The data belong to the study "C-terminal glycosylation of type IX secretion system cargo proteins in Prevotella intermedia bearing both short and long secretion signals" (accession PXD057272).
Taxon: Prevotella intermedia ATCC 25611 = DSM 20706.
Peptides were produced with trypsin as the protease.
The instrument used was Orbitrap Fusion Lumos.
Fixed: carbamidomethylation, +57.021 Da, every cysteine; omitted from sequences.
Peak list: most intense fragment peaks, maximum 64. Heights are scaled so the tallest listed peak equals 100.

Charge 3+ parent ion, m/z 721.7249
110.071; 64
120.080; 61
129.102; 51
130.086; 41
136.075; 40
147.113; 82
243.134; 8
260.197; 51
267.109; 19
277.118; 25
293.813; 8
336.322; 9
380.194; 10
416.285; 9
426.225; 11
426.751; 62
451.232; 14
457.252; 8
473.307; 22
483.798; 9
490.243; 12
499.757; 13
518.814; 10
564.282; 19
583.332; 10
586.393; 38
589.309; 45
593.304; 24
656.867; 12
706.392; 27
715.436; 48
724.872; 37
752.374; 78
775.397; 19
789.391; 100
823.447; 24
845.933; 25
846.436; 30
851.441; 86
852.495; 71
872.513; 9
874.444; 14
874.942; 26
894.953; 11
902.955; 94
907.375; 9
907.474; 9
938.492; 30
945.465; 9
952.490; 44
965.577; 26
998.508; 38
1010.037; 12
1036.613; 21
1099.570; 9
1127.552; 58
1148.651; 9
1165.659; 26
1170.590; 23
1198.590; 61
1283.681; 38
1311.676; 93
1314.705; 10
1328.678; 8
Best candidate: RGFEVYVFEALHEIGGVLK 99%
Mods: none
Molecular formula: C102H155N25O27
Monoisotopic mass: 2162.1524 Da
Mass error: +0.2 ppm
Matched intensity: 89%
Bond coverage: 15 of 18
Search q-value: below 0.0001
Measured neutral mass: 2162.153 Da
Stretches of unproven order: R1-E4
Labelled peaks: b(13)++ (789.391), b(16)++ (902.955), b(11) (1311.676), b(7) (851.441), y(1) (147.113), b(6) (752.374), y(8) (852.495), Imm-H (110.071), y(8)++ (426.751), b(10) (1198.590), Imm-F (120.080), b(9) (1127.552), y(2) (260.197), y(1)-H2O (129.102), y(7) (715.436), b(5) (589.309), b(17)++ (952.490), y(1)-NH3 (130.086), Imm-Y (136.075), b(8) (998.508), a(11) (1283.681), y(6) (586.393), b(12)++ (724.872), b(14)++ isotope (846.436), b(15)++ isotope (874.942), y(9) (965.577), y(11) (1165.659), int FE (277.118), b(14)++ (845.933), a(7) (823.447), a(10) (1170.590), y(5) (473.307), y(10) (1036.613), b(9)++ (564.282), int HE (267.109), b(15)++ (874.444), int EALH (451.232), b(8)++ (499.757), b(4) (490.243), y(12)++ (656.867), b(7)++ (426.225), int LHE (380.194), y(11)++ (583.332), y(10)++ (518.814), y(4) (416.285), int EI (243.134)